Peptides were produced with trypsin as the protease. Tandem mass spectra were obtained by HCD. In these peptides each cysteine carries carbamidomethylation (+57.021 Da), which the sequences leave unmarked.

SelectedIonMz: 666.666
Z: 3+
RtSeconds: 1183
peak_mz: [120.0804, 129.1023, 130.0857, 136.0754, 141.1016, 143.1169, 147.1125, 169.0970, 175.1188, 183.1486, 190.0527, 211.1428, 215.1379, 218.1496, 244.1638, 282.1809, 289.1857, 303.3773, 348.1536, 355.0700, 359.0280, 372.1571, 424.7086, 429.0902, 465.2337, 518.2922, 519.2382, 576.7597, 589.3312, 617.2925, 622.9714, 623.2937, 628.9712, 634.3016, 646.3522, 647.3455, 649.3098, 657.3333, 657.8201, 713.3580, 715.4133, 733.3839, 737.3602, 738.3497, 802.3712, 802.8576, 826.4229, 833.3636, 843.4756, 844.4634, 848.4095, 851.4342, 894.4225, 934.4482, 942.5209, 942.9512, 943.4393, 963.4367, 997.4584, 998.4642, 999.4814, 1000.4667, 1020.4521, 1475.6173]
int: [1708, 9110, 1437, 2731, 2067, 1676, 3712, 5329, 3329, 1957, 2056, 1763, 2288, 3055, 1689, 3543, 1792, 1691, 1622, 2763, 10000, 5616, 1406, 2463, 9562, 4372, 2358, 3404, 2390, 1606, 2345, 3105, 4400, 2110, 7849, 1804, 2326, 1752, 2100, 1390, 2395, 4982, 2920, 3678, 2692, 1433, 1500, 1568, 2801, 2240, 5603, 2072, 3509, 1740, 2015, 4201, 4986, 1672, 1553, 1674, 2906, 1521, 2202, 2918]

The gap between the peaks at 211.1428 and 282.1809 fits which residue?
The residue mass of alanine (A) is 71.0371, which matches the gap of 71.0381.

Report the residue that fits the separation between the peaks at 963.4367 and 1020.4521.
They sit 57.0154 apart, and that matches glycine (G) (residue mass 57.0215).

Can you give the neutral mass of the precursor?
Mass (neutral) 1996.976 Da, computed as (m/z − 1.00728) × 3.

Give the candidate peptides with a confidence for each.
IPAIKPDENGDDSGASAAAAK
Conf.: almost certain

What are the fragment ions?
129.1023 (y1-H2O); 130.0857 (y1-NH3); 147.1125 (y1); 183.1486 (a2); 211.1428 (b2); 218.1496 (y2); 282.1809 (b3); 289.1857 (y3); 424.7086 (y10^2+); 518.2922 (y6); 589.3312 (y7); 628.9712 (y20^3+); 646.3522 (y8); 733.3839 (y9); 848.4095 (y10); 894.4225 (y19^2+); 942.9512 (y20^2+); 963.4367 (y11); 1020.4521 (y12); 1475.6173 (y16)